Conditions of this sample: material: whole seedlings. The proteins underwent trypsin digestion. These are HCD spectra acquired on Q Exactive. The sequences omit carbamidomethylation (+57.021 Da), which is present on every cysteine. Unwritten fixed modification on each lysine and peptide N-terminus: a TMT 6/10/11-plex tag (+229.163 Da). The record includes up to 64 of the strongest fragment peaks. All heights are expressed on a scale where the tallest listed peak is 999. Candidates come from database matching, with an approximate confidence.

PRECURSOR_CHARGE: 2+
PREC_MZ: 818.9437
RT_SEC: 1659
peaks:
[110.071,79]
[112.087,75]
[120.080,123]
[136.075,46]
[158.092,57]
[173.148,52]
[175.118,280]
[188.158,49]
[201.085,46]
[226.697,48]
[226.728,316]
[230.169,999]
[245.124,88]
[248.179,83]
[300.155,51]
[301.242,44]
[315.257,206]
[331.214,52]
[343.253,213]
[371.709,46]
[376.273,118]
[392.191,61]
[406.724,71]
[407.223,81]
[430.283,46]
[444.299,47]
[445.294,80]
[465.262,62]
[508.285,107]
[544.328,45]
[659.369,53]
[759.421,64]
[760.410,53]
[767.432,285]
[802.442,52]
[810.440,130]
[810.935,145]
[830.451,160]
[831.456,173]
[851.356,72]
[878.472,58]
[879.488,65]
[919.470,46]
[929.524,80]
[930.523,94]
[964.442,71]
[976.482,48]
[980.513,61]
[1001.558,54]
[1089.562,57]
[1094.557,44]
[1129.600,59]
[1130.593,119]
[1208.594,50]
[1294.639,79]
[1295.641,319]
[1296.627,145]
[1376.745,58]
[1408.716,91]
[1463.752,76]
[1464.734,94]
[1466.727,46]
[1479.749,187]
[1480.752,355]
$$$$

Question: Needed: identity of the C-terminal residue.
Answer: R, arginine.

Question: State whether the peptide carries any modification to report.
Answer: Nope.

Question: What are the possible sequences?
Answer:
1. ISNNTAVAEVFSR, 0.99

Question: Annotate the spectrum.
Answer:
Imm-R-NH3: 112.087
Imm-F: 120.080
y1-NH3: 158.092
y1: 175.118
whole tag: 230.169
y2-NH3: 245.124
int VAE: 300.155
a1: 315.257
b1: 343.253
y3-NH3: 392.191
b2: 430.283
y4: 508.285
b3: 544.328
b5: 759.421
precursor-NH3++: 810.440
precursor-NH3++ M+1: 810.935
b6: 830.451
y8: 878.472
b7: 929.524
b7 M+1: 930.523
b9: 1129.600
y12: 1294.639